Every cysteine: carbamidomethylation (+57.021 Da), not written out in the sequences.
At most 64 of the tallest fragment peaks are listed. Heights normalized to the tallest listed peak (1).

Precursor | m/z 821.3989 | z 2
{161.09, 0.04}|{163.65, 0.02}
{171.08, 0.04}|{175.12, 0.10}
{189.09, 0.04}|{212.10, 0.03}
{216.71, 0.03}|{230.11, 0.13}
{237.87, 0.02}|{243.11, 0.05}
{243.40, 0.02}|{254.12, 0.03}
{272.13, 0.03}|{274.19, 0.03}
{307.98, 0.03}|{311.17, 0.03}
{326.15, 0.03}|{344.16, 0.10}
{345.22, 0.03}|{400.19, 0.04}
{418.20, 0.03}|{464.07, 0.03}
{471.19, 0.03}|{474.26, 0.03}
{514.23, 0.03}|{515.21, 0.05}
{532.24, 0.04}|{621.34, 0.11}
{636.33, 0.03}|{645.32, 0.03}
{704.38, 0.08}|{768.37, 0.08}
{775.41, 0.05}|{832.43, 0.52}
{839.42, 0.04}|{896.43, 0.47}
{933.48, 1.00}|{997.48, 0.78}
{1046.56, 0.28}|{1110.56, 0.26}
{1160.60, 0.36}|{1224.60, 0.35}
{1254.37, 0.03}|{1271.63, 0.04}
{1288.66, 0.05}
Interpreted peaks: 161.09 a2, 171.08 b2-H2O, 175.12 y1, 189.09 b2, 212.10 int. TQ-H2O, 230.11 int. TQ, 243.11 int. QN, 272.13 b3-H2O, 274.19 y2, 326.15 int. TQN-H2O, 344.16 int. TQN, 345.22 y3, 400.19 b4-H2O, 418.20 b4, 474.26 y4, 514.23 b5-H2O, 515.21 b5-NH3, 532.24 b5, 621.34 y5, 645.32 b6, 704.38 y6-CH4SO, 768.37 y6, 775.41 y7-CH4SO, 832.43 y8-CH4SO, 839.42 y7, 896.43 y8, 933.48 y9-CH4SO, 997.48 y9, 1046.56 y10-CH4SO, 1110.56 y10, 1160.60 y11-CH4SO, 1224.60 y11, 1288.66 y12-CH4SO
Candidate peptides:
1) TSTQNLTGAM[+15.9949]FEAVR 99%
Backbone bonds with an ion: 12 of 14
Taxon: Trichoplusia ni
Measured neutral mass: 1640.783 Da
Residues the ladder does not order: T1-S2, T3-Q4

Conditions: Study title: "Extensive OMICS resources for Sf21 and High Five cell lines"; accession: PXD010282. Species in the dataset: Spodoptera frugiperda and Trichoplusia ni. Conditions of this sample: strain: High Five; material: cells; extract: tryptic peptides, high pH reversed-phase prefractionated; method: MaxQuant Andromeda peak list, HCD FTMS. The enzyme used for digestion was trypsin. Peaks come from MaxQuant's processed lists, in which most multiply charged fragments are given as 1+.